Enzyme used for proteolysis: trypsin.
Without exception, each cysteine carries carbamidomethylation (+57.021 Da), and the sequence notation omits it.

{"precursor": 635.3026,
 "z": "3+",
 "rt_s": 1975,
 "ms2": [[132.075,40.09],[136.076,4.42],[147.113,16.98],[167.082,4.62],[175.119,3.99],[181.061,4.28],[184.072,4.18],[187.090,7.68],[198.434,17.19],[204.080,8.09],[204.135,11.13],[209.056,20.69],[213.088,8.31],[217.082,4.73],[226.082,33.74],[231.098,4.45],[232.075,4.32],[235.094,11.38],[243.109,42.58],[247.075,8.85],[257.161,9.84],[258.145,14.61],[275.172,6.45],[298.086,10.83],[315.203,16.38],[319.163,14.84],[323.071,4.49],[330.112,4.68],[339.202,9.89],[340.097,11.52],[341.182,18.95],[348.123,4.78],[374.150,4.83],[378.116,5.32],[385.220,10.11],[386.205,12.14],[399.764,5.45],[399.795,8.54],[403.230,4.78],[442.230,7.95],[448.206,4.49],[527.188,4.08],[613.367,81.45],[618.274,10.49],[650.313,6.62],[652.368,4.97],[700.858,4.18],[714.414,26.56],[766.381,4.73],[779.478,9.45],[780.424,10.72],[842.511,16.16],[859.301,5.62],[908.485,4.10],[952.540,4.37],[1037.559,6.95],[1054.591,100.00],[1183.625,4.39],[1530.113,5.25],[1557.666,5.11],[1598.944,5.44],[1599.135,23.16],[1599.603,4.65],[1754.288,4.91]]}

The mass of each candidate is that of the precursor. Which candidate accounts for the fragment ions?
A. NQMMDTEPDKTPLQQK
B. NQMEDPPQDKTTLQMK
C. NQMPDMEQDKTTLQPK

A fits best. Matching the b and y ions to the spectrum gives 10 for A, 3 for B and 3 for C.

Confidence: near certain, 99%
Assignments: 147.113 is y1+, 275.172 is y2+, 403.230 is y3+, 613.367 is y5+, 714.414 is y6+, 842.511 is y7+, 1054.591 is y9+, 1183.625 is y10+, 243.109 is b2+, 374.150 is b3+, 257.161 is y2-H2O+, 258.145 is y2-NH3+, 385.220 is y3-H2O+, 386.205 is y3-NH3+, 1037.559 is y9-NH3+, 226.082 is b2-NH3+, 213.088 is internal PD, 217.082 is internal DT, 231.098 is internal TE, 247.075 is internal MD, 330.112 is internal MDT-H2O, 339.202 is internal PLQ, 341.182 is internal PDK, 348.123 is internal MDT, 378.116 is internal MMD, 442.230 is internal PDKT, 652.368 is internal PDKTPL